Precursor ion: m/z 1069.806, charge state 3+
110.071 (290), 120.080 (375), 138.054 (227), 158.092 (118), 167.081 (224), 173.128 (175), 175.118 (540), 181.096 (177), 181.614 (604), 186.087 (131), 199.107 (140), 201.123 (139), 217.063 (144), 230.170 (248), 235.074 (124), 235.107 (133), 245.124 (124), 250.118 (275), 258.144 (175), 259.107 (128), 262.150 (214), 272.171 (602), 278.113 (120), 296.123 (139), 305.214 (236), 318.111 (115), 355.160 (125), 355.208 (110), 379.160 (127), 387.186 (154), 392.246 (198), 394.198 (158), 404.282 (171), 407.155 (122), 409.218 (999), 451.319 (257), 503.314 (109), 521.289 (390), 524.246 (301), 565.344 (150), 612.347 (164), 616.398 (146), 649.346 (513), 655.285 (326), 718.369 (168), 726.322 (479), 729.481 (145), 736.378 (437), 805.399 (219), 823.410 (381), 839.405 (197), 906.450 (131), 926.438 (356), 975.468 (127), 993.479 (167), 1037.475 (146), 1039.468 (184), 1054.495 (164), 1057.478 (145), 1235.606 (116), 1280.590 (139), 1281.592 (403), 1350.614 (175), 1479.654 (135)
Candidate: [TMTpro]-SEQSSM[Oxidation]S[Phospho]IEFGQESPEQSLAMDFSR
Confidence: 0.45
Other contenders: [TMTpro]-SEQSSM[Oxidation]SIEFGQES[Phospho]PEQSLAMDFSR, probability 0.40
Positional isomers that this scan does not fully resolve.
Source protein: Microtubule-associated protein 1B (MAP1B, P46821); Taxon: Homo sapiens
Peaks accounted for for the first candidate:
110.071 290 unknown
120.080 375 Imm-F
138.054 227 unknown
158.092 118 y1-NH3
167.081 224 unknown
173.128 175 int. SL-CO
175.118 540 y1
181.096 177 unknown
181.614 604 unknown
186.087 131 int. GQ
199.107 140 unknown
201.123 139 int. SL
217.063 144 int. SM[Oxidation]-H2O
230.170 248 unknown
235.074 124 int. SM[Oxidation]
235.107 133 int. FS
245.124 124 y2-NH3
250.118 275 unknown
258.144 175 unknown
259.107 128 unknown
262.150 214 y2
272.171 602 unknown
278.113 120 unknown
296.123 139 unknown
305.214 236 intact tag
318.111 115 int. AMD
355.160 125 int. PEQ
355.208 110 unknown
379.160 127 unknown
387.186 154 unknown
392.246 198 b1
394.198 158 unknown
404.282 171 unknown
407.155 122 unknown
409.218 999 y3
451.319 257 unknown
503.314 109 unknown
521.289 390 b2
524.246 301 y4
565.344 150 unknown
612.347 164 unknown
616.398 146 unknown
649.346 513 b3
655.285 326 y5
718.369 168 b4-H2O
726.322 479 y6
729.481 145 unknown
736.378 437 b4
805.399 219 b5-H2O
823.410 381 b5
839.405 197 y7
906.450 131 b6-CH4SO
926.438 356 y8
975.468 127 unknown
993.479 167 unknown
1037.475 146 y9-NH3
1039.468 184 b7-H3PO4
1054.495 164 y9
1057.478 145 unknown
1235.606 116 unknown
1280.590 139 y11
1281.592 403 b9-H3PO4
1350.614 175 unknown
1479.654 135 unknown

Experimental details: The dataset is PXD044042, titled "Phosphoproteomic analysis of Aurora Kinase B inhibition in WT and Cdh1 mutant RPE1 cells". Taxon: Homo sapiens. Digestion was done with trypsin. Acquisition: HCD on Orbitrap Eclipse.